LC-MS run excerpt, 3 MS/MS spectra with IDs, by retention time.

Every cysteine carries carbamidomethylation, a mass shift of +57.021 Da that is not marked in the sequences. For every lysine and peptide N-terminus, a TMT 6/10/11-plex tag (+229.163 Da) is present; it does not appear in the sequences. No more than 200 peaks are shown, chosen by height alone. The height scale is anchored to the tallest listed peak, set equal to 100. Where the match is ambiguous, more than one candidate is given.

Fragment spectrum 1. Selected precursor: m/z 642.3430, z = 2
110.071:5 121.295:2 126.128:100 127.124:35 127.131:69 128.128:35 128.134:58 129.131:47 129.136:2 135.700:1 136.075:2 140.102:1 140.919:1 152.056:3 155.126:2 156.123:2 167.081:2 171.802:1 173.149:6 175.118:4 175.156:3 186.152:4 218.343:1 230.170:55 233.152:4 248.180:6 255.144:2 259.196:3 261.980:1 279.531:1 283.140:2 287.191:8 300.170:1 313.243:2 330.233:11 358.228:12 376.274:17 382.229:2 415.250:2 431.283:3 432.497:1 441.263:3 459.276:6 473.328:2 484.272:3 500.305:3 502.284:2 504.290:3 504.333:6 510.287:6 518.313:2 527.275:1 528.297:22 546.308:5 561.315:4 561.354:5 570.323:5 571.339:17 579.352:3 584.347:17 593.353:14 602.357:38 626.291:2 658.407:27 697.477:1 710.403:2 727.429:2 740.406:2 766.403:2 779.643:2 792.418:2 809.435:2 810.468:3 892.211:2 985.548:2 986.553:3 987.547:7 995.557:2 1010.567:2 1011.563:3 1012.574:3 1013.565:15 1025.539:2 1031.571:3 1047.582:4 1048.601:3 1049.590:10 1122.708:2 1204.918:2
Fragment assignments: 376.274 is y1 +K; 504.333 is y2 +Q; 561.354 is y3 +G; 658.407 is y4 +P; 287.191 is b1 +G; 358.228 is b2 +A; 459.276 is b3 +T; 727.429 is y5-H3PO4; 441.263 is b3-H2O; 528.297 is b4-H3PO4; 259.196 is a1; 330.233 is a2; 431.283 is a3; 593.353 is precursor-H3PO4 2+; 283.140 is PGQ internal; 230.170 is whole tag; 126.128 is reporter ion; 127.124 is reporter ion; 127.131 is reporter ion; 128.128 is reporter ion; 128.134 is reporter ion; 129.131 is reporter ion; 129.136 is reporter ion
Sequence: GATS[+79.9663]PGQK, secure, 98%

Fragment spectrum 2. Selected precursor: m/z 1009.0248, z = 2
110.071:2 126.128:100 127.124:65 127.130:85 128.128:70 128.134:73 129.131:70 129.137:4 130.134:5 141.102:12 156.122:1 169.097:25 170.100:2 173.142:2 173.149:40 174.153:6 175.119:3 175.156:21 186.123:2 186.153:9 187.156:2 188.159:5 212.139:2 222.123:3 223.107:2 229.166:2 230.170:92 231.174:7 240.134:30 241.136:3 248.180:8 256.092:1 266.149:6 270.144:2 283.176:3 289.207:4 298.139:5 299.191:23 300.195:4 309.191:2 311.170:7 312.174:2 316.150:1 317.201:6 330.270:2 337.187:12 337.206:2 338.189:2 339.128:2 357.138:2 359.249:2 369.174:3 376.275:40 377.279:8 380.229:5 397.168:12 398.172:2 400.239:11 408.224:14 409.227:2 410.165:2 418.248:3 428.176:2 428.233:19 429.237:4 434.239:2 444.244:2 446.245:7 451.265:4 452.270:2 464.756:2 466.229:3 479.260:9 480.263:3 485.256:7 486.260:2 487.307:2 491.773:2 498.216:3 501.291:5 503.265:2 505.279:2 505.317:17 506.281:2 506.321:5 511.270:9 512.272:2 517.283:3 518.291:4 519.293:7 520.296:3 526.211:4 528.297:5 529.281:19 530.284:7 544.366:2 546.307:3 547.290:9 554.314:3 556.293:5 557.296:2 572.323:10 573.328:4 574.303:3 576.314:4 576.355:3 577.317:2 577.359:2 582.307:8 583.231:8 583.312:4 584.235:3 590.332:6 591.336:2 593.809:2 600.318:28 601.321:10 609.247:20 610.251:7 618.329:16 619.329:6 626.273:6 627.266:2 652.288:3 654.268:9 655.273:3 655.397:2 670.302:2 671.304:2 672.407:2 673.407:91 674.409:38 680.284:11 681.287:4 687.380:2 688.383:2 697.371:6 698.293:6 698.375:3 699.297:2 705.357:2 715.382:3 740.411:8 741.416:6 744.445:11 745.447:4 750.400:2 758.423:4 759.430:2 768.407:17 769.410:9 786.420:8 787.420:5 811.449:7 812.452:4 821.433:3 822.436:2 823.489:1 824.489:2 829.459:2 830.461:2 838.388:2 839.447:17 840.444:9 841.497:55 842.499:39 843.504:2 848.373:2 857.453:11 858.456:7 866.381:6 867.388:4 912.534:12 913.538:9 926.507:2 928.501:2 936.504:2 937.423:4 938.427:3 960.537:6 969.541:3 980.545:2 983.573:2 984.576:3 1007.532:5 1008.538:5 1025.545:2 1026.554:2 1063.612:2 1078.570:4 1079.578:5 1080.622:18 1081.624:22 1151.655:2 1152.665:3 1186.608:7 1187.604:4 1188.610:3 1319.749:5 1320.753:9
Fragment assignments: 376.275 is y1 +K; 505.317 is y2 +E; 576.355 is y3 +A; 673.407 is y4 +P; 744.445 is y5 +A; 841.497 is y6 +P; 912.534 is y7 +A; 983.573 is y8 +A; 1080.622 is y9 +P; 1151.655 is y10 +A; 1319.749 is y12 +PA; 397.168 is b1 +S[+79.9663]; 526.211 is b2 +E; 698.293 is b4 +TA; 866.381 is b6 +PA; 937.423 is b7 +A; 359.249 is y1-NH3; 487.307 is y2-H2O; 655.397 is y4-H2O; 823.489 is y6-H2O; 687.380 is y13-NH3 2+; 428.233 is b2-H3PO4; 529.281 is b3-H3PO4; 609.247 is b3-H2O; 600.318 is b4-H3PO4; 680.284 is b4-H2O; 697.371 is b5-H3PO4; 768.407 is b6-H3PO4; 848.373 is b6-H2O; 839.447 is b7-H3PO4; 936.504 is b8-H3PO4; 1078.570 is b10-H3PO4; 369.174 is a1; 498.216 is a2; 670.302 is a4; 838.388 is a6; 141.102 is AP-CO internal; 169.097 is AP internal; 240.134 is APA internal; 266.149 is PAP internal; 270.144 is TAP internal; 298.139 is PAE internal; 311.170 is APAA internal; 337.187 is PAAP internal; 408.224 is PAAPA internal; 466.229 is PAPAE internal; 479.260 is PAAPAA internal; 505.279 is PAAPAP internal; 230.170 is whole tag; 126.128 is reporter ion; 127.124 is reporter ion; 127.130 is reporter ion; 128.128 is reporter ion; 128.134 is reporter ion; 129.131 is reporter ion; 129.137 is reporter ion; 130.134 is reporter ion; 170.100 is AP internal iso1; 231.174 is whole tag iso1; 241.136 is APA internal iso1; 312.174 is APAA internal iso1; 338.189 is PAAP internal iso1; 377.279 is y1 iso1; 398.172 is b1 iso1; 409.227 is PAAPA internal iso1; 429.237 is b2-H3PO4 iso1; 480.263 is PAAPAA internal iso1; 506.281 is PAAPAP internal iso1; 506.321 is y2 iso1; 530.284 is b3-H3PO4 iso1; 577.359 is y3 iso1; 601.321 is b4-H3PO4 iso1; 610.251 is b3-H2O iso1; 671.304 is a4 iso1; 674.409 is y4 iso1; 681.287 is b4-H2O iso1; 698.375 is b5-H3PO4 iso1; 699.297 is b4 iso1; 745.447 is y5 iso1; 769.410 is b6-H3PO4 iso1; 840.444 is b7-H3PO4 iso1; 842.499 is y6 iso1; 843.504 is y6 iso2; 867.388 is b6 iso1; 913.538 is y7 iso1; 938.427 is b7 iso1; 1079.578 is b10-H3PO4 iso1; 1081.624 is y9 iso1; 1152.665 is y10 iso1
Sequence: S[+79.9663]ETAPAAPAAPAPAEK, secure, 98%

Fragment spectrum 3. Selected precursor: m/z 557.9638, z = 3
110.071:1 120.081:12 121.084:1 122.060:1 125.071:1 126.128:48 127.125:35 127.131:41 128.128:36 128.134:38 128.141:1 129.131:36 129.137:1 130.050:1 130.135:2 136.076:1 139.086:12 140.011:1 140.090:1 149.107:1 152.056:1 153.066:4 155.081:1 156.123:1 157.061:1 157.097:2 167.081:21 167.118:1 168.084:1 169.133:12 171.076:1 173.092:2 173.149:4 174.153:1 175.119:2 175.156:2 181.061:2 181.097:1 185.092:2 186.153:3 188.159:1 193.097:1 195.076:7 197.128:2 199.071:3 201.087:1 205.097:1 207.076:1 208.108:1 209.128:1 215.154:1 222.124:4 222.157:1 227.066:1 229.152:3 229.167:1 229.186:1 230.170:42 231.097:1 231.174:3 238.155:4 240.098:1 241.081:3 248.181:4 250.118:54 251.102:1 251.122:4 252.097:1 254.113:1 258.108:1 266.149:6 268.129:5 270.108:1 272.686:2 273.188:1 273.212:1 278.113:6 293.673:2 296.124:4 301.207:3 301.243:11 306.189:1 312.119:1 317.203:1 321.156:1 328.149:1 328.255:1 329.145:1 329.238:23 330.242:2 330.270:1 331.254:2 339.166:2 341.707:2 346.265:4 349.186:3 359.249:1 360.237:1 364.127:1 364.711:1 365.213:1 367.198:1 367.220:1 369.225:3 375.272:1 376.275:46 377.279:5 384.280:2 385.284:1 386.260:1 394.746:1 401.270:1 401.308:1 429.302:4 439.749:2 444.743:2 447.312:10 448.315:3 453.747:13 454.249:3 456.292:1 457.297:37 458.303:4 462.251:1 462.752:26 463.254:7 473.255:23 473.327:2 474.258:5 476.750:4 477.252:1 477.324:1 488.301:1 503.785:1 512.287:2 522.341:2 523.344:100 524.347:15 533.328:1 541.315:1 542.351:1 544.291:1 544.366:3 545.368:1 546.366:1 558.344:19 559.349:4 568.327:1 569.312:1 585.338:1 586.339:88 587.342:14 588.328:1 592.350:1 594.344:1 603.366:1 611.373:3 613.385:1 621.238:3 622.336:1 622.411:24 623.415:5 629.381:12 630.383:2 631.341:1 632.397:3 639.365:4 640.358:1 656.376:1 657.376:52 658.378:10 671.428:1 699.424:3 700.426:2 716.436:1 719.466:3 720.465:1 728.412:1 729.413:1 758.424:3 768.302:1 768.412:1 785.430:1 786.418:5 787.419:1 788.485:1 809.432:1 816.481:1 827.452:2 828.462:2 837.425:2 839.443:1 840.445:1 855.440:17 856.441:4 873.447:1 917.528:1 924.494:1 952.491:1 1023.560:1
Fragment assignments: 376.275 is y1 +K; 523.344 is y2 +F; 622.411 is y3 +V; 719.466 is y4 +P; 360.237 is y4 2+; 329.238 is b1 +V; 457.297 is b2 +Q; 586.339 is b3 +E; 657.376 is b4 +A; 786.418 is b5 +E; 359.249 is y1-NH3; 788.485 is y5-H3PO4; 394.746 is y5-H3PO4 2+; 917.528 is y6-H3PO4; 568.327 is b3-H2O; 569.312 is b3-NH3; 639.365 is b4-H2O; 768.412 is b5-H2O; 855.440 is b6-H3PO4; 952.491 is b7-H3PO4; 301.243 is a1; 429.302 is a2; 629.381 is a4; 758.424 is a5; 169.133 is PV-CO internal; 173.092 is EA-CO internal; 197.128 is PV internal; 201.087 is EA internal; 240.098 is QE-H2O internal; 258.108 is QE internal; 329.145 is QEA internal; 364.127 is S[+79.9663]PV internal; 120.081 is imm. F; 230.170 is whole tag; 126.128 is reporter ion; 127.125 is reporter ion; 127.131 is reporter ion; 128.128 is reporter ion; 128.134 is reporter ion; 128.141 is reporter ion; 129.131 is reporter ion; 129.137 is reporter ion; 130.135 is reporter ion; 121.084 is imm. F iso1; 231.174 is whole tag iso1; 330.242 is b1 iso1; 377.279 is y1 iso1; 458.303 is b2 iso1; 524.347 is y2 iso1; 587.342 is b3 iso1; 623.415 is y3 iso1; 630.383 is a4 iso1; 658.378 is b4 iso1; 720.465 is y4 iso1; 787.419 is b5 iso1; 856.441 is b6-H3PO4 iso1
Sequence: VQEAES[+79.9663]PVFK, secure, 99%

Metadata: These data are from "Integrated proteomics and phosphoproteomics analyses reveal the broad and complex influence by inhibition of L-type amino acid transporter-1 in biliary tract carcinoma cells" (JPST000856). Derived from Homo sapiens. Sample conditions: strain: HuCCT1; material: biliary tract cancer cells; extract: IMAC phosphopeptide enrichment. Protease used: trypsin. Measurements were performed with Q Exactive as the instrument.